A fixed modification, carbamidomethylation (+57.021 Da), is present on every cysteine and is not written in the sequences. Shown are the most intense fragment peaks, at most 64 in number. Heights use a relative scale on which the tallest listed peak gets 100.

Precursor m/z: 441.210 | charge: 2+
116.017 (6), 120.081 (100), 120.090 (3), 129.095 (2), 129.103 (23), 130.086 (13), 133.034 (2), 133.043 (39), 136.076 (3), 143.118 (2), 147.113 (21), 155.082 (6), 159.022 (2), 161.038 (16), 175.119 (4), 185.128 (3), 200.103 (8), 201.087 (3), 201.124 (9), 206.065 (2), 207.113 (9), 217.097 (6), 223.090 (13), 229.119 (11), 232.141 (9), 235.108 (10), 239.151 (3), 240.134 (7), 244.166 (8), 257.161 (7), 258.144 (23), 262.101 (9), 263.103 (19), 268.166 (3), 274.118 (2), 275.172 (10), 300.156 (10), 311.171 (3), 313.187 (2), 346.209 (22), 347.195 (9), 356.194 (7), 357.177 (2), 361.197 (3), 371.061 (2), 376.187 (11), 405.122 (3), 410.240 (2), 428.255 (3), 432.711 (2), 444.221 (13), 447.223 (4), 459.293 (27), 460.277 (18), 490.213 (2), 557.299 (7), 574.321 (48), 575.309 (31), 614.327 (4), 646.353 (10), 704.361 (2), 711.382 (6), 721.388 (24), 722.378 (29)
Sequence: CFDLAQK, fairly high, 90%
Formula: C38H60N10O12S
Theoretical neutral mass: 880.4113 Da
Explained intensity: 64%
Cleavages seen: 6 of 6
Source protein: Regulator of G-protein signaling 3 (RGS3, P49796)
Protein positions: 1159-1165
Taxon: Homo sapiens
Observed mass: 880.405 Da
Annotation:
- y1, 147.113
- y2, 275.172
- y3, 346.209
- y4, 459.293
- y5, 574.321
- y6, 721.388
- y6^2+, 361.197
- y1-18, 129.103
- y1-17, 130.086
- y2-18, 257.161
- y2-17, 258.144
- y5-17, 557.299
- y6-17, 704.361
- b3-18, 405.122
- a1, 133.043
- LA internal, 185.128
- AQ internal, 200.103
- DL-28 internal, 201.124
- DL internal, 229.119
- FD-28 internal, 235.108
- FD internal, 263.103
- DLA internal, 300.156
- LAQ internal, 313.187
- FDL internal, 376.187
- FDLA internal, 447.223
- Imm-F, 120.081

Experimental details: The sample comes from Homo sapiens. Fragmentation was done with HCD.